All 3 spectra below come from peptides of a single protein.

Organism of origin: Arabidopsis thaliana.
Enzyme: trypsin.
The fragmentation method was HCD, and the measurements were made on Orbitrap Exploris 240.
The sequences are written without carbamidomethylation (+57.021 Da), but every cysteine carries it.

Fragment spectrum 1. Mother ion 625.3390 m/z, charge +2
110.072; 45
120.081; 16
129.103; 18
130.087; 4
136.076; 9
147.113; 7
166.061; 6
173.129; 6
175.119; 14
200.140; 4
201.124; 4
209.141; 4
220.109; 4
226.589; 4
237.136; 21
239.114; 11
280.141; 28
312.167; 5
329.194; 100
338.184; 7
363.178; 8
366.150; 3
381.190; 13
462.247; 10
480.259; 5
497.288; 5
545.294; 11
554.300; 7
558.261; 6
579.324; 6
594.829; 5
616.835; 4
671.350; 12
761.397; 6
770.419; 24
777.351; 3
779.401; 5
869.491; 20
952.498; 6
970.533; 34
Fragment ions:
y_1 175.12
y_3 329.19
y_5 558.26
y_6 671.35
y_7 770.42
y_8 869.49
y_9 970.53
y_10 2+ 554.30
b_2 280.14
b_3 381.19
b_4 480.26
b_5 579.32
y_3-NH3 312.17
y_10-H2O 2+ 545.29
b_3-H2O 363.18
b_4-H2O 462.25
internal-TV-CO 173.13
internal-TV 201.12
internal-HT 239.11
internal-HTV 338.18
H immonium 110.07
Likeliest peptide: [Carbamyl]-VHTVVLNDPGR
Probability: 90%

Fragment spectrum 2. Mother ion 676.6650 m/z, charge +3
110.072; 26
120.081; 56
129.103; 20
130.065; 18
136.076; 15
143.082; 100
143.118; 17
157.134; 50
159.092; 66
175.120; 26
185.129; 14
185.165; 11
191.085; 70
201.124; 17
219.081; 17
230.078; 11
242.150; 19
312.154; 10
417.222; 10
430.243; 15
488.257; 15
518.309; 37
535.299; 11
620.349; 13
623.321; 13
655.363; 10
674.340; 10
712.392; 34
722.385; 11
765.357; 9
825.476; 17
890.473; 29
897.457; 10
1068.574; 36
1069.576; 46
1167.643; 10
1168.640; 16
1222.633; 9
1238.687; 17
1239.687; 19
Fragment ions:
y_1 175.12
y_4 518.31
y_5 655.36
y_6 712.39
y_7 825.48
y_9 1068.57
y_10 1167.64
y_11 1238.69
b_2 219.08
a_2 191.09
internal-IA-CO 157.13
internal-IA 185.13
internal-DN 230.08
internal-GIA 242.15
H immonium 110.07
F immonium 120.08
W immonium 159.09
y_9 iso1 1069.58
y_11 iso1 1239.69
Likeliest peptide: SMDNGDGIAVGWLGHPVFR
Probability: 99%

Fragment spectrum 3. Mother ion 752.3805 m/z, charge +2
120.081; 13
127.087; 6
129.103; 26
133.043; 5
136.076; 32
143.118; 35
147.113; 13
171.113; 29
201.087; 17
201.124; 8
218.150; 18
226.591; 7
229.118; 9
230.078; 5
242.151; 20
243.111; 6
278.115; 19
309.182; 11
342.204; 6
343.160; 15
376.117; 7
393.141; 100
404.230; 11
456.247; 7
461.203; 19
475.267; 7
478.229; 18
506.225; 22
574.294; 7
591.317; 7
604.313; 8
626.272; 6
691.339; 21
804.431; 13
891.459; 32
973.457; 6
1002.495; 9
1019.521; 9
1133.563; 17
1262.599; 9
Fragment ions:
y_1 147.11
y_2 218.15
y_3 404.23
y_4 475.27
y_5 604.31
y_6 691.34
y_7 804.43
y_8 891.46
y_9 1019.52
y_10 1133.56
y_11 1262.60
b_2 171.11
b_3 242.15
y_1-H2O 129.10
y_2-NH3 201.12
y_9-NH3 1002.50
a_2 143.12
internal-AE 201.09
internal-NQ 243.11
Likeliest peptide: GLAENQSLSEAWAK
Probability: 99%

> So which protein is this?
Photosystem II CP47 reaction center protein (psbB, P56777).

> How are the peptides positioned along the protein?
VHTVVLNDPGR (8-18), GLAENQSLSEAWAK (291-304), SMDNGDGIAVGWLGHPVFR (329-347).

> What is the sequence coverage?
Sequence coverage is 9% (44 of 508 residues).